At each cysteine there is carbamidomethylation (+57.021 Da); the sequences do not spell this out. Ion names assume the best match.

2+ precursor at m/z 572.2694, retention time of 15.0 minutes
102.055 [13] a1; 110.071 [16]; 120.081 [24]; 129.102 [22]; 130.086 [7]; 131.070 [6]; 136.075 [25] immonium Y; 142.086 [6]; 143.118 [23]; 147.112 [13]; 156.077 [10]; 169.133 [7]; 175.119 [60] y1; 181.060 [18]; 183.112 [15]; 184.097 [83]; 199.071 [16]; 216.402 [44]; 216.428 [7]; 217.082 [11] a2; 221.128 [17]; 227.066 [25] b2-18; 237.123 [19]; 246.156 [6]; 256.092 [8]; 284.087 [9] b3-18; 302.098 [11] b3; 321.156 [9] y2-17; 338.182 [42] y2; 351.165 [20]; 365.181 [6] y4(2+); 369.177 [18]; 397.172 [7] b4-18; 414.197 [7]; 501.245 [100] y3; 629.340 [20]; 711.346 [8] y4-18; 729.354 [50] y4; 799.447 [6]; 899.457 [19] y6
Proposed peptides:
  EDGLK[Succinyl]YYR | 99%
Calculated mass: 1142.5244 Da
Mass error: -0.1 ppm
Matched intensity: 48%
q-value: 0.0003
From protein: Pyruvate dehydrogenase E1 component subunit alpha, somatic form, mitochondrial (Pdha1, P35486)
Position in protein: 59-66
Observed mass: 1142.524 Da
Order not shown by the fragments: E1-D2

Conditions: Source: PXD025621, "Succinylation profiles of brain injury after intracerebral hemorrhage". Sample source (organism): Mus musculus. The enzyme used for digestion was trypsin. Peptides were fragmented with HCD and the spectra were recorded on Q Exactive HF.